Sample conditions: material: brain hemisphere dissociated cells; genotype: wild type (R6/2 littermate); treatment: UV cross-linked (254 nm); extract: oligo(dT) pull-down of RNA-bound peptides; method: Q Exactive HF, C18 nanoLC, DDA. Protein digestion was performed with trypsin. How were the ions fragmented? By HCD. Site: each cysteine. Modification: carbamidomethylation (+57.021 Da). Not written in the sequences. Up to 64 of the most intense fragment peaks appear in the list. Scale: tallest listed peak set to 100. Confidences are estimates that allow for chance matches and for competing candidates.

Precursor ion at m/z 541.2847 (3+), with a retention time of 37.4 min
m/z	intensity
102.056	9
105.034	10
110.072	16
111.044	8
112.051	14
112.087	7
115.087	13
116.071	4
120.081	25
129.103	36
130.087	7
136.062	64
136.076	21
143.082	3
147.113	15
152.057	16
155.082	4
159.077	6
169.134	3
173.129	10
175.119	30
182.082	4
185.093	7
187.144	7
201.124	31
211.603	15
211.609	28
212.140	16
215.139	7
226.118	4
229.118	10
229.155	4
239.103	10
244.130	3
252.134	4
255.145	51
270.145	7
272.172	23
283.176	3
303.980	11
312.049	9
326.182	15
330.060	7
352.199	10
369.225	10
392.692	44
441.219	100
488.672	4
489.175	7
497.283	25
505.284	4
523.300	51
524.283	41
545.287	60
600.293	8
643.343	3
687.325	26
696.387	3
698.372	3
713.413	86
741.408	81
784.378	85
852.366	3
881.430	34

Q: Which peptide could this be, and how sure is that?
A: RLMSGPVPPSACPPR
Est. probability: 0.99

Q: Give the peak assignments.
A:
112.087  imm. R-NH3
155.082  GP internal
159.077  SA internal
175.119  y1+
185.093  PS internal
255.145  y2-NH3+
272.172  y2+
352.199  y3-NH3+
369.225  y3+
392.692  y7++
441.219  y8++
545.287  b5+
600.293  y5+
687.325  y6+
713.413  a7+
741.408  b7+
784.378  y7+
881.430  y8+